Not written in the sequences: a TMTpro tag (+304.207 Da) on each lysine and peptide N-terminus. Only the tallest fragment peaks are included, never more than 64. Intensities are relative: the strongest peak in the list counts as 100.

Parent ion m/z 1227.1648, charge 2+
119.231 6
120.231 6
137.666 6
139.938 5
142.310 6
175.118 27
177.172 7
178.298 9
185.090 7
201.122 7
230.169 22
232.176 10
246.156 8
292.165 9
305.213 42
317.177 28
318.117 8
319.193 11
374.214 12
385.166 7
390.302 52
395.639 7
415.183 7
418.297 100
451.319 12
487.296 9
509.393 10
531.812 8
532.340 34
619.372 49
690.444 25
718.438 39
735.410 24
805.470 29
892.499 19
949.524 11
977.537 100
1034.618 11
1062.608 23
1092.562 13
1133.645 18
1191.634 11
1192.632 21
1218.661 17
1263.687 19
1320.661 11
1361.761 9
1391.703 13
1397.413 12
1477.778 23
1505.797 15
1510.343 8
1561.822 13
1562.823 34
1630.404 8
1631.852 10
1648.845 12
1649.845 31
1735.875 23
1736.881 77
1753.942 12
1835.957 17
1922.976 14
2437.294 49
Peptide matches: {"INSVSSGLAEVDLETFLQAR": "99%"}
Mods: only the fixed ones
Error: +0.7 ppm
Cleavages seen: 17 of 19
Source protein: Citramalyl-CoA lyase, mitochondrial (Clybl, Q8R4N0)
Organism: Mus musculus
Observed mass: 2452.315 Da
Assignments:
mz,ion
175.118,y1
246.156,y2
305.213,whole tag
374.214,y3
390.302,a1
415.183,internal AEVD
418.297,b1
487.296,y4
532.340,b2
619.372,b3
690.444,a4
718.438,b4
735.410,y6
805.470,b5
892.499,b6
949.524,b7
977.537,y8
1034.618,a8
1062.608,b8
1092.562,y9
1133.645,b9
1191.634,y10
1320.661,y11
1361.761,b11
1391.703,y12
1561.822,y14
1648.845,y15
1735.875,y16

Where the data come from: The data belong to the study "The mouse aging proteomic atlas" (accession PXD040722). Biological source: Mus musculus. Sample conditions: strain: C57BL/6J; genotype: wild type; mixed in run: ages 6, 15, 24 and 30 months. The protease used was trypsin. Spectra from Orbitrap Fusion Lumos.